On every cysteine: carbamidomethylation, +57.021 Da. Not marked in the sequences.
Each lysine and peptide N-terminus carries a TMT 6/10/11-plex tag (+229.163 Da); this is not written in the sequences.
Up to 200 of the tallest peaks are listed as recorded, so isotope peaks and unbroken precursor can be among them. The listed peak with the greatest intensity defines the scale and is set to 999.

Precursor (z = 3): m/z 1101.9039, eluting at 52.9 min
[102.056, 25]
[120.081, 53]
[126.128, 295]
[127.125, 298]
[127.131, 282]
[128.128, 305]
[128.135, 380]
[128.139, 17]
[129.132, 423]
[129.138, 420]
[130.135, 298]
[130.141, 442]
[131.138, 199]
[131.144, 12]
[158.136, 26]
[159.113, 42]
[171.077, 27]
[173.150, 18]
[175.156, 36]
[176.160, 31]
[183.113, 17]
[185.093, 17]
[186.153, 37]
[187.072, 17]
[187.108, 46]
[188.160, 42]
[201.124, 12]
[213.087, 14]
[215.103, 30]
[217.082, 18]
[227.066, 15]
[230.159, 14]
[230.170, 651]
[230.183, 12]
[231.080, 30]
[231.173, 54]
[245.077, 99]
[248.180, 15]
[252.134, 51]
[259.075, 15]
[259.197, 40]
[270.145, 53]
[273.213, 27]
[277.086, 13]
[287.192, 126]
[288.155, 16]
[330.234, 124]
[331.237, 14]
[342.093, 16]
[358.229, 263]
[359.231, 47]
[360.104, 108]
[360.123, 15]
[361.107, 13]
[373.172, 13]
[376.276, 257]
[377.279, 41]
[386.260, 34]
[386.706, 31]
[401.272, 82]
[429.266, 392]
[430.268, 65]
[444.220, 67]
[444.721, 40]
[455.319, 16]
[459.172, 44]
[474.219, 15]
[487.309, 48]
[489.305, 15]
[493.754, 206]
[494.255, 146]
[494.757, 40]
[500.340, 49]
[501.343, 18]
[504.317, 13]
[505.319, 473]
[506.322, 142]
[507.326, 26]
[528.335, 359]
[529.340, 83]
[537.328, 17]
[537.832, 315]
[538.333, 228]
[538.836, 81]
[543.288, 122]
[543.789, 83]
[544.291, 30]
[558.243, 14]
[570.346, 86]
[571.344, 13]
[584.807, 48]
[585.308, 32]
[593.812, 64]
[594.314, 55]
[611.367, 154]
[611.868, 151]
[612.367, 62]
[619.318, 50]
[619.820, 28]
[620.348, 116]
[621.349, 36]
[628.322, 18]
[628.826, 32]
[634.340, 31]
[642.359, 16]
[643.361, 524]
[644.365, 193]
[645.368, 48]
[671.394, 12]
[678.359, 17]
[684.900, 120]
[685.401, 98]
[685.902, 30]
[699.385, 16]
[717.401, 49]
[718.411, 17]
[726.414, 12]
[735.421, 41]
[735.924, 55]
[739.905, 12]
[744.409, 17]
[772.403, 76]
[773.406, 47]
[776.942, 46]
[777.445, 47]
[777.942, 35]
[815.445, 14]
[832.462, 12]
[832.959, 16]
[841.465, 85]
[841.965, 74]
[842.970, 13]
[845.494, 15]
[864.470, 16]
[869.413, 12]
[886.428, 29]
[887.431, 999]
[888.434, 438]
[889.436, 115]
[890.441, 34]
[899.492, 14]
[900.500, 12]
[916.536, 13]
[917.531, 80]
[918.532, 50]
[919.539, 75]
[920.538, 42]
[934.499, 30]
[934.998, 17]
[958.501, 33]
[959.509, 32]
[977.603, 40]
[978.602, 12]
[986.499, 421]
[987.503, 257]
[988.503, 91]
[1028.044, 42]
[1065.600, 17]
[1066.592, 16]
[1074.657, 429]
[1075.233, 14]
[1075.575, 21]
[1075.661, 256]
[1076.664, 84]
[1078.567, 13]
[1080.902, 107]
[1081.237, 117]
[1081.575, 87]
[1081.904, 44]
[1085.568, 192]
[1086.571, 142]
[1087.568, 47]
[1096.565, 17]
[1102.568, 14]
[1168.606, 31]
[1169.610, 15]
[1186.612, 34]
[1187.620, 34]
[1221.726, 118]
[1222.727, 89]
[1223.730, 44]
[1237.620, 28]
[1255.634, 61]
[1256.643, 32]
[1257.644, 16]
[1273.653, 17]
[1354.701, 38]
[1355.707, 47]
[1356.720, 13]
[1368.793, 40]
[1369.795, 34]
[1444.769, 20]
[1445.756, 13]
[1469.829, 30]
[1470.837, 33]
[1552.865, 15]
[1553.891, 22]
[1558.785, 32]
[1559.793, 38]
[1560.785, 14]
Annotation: 376.276 y1 +K | 505.319 y2 +E | 620.348 y3 +D | 977.603 y4 +K | 489.305 y4 2+ | 1074.657 y5 +P | 537.832 y5 2+ | 1221.726 y6 +F | 611.367 y6 2+ | 1368.793 y7 +F | 684.900 y7 2+ | 1469.829 y8 +T | 735.421 y8 2+ | 287.192 b1 +G | 358.229 b2 +A | 429.266 b3 +A | 528.335 b4 +V | 643.361 b5 +D | 772.403 b6 +E | 887.431 b7 +D | 986.499 b8 +V | 1085.568 b9 +V | 1186.612 b10 +T | 1273.653 b11 +S | 1558.785 b14 +VAD | 487.309 y2-H2O | 726.414 y8-H2O 2+ | 869.413 b7-H2O | 1168.606 b10-H2O | 1255.634 b11-H2O | 1354.701 b12-H2O | 259.197 a1 | 330.234 a2 | 401.272 a3 | 500.340 a4 | 744.409 a6 | 958.501 a8 | 159.113 internal SV-CO | 183.113 internal VT-H2O | 187.072 internal AD | 187.108 internal SV | 201.124 internal VT | 215.103 internal VD | 217.082 internal DE-CO | 227.066 internal DE-H2O | 245.077 internal DE | 259.075 internal EM(+15.99)-H2O | 270.145 internal VTS-H2O | 277.086 internal EM(+15.99) | 288.155 internal VTS | 342.093 internal DED-H2O | 360.104 internal DED | 373.172 internal SVAD | 455.319 internal PK | 459.172 internal VDED | 570.346 internal PKD | 699.385 internal PKDE | 102.056 E immonium | 120.081 F immonium | 230.170 tag ion | 126.128 tag reporter | 127.125 tag reporter | 127.131 tag reporter | 128.128 tag reporter | 128.135 tag reporter | 128.139 tag reporter | 129.132 tag reporter | 129.138 tag reporter | 130.135 tag reporter | 130.141 tag reporter | 131.138 tag reporter | 131.144 tag reporter | 231.173 tag ion isotope | 331.237 a2 isotope | 359.231 b2 isotope | 361.107 internal DED isotope | 377.279 y1 isotope | 430.268 b3 isotope | 501.343 a4 isotope | 506.322 y2 isotope | 507.326 y2 2nd isotope | 529.340 b4 isotope | 538.333 y5 2+ isotope | 538.836 y5 2+ 2nd isotope | 571.344 internal PKD isotope | 611.868 y6 2+ isotope | 612.367 y6 2+ 2nd isotope | 621.349 y3 isotope | 644.365 b5 isotope | 645.368 b5 2nd isotope | 685.401 y7 2+ isotope | 685.902 y7 2+ 2nd isotope | 735.924 y8 2+ isotope | 773.406 b6 isotope | 888.434 b7 isotope | 889.436 b7 2nd isotope | 890.441 b7 3rd isotope | 959.509 a8 isotope | 978.602 y4 isotope | 987.503 b8 isotope | 988.503 b8 2nd isotope | 1075.661 y5 isotope | 1076.664 y5 2nd isotope | 1086.571 b9 isotope | 1087.568 b9 2nd isotope | 1169.610 b10-H2O isotope | 1187.620 b10 isotope | 1222.727 y6 isotope | 1223.730 y6 2nd isotope | 1256.643 b11-H2O isotope | 1257.644 b11-H2O 2nd isotope | 1355.707 b12-H2O isotope | 1356.720 b12-H2O 2nd isotope | 1369.795 y7 isotope | 1470.837 y8 isotope | 1559.793 b14 isotope | 1560.785 b14 2nd isotope
Candidate: GAAVDEDVVTSVADEM(+15.99)TFFPKDEK
Certainty: high, 99%
Molecular formula: C137[13C]12H234N29[15N]3O49S
Calculated monoisotopic mass: 3302.6837 Da
Explained intensity: 82%
Bond coverage: 20 of 23
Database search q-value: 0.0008
Source protein: Torsin-1B (Tor1b, Q9ER41)
Neutral mass: 3302.690 Da
Residues whose order the peaks leave open: V12-D14, E15-M16

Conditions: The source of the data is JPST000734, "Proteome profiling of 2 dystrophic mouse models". Species: Mus musculus. Sample conditions: strain: C57BL/6 background; material: tibialis anterior muscle; health: mixed: healthy and Duchenne muscular dystrophy models; multiplexed genotypes: wild type, mdx, mdx52 (3 mice each); fraction: IEF fraction 14. The peptides result from digestion with trypsin. Precursors were fragmented using HCD; instrument: Q Exactive.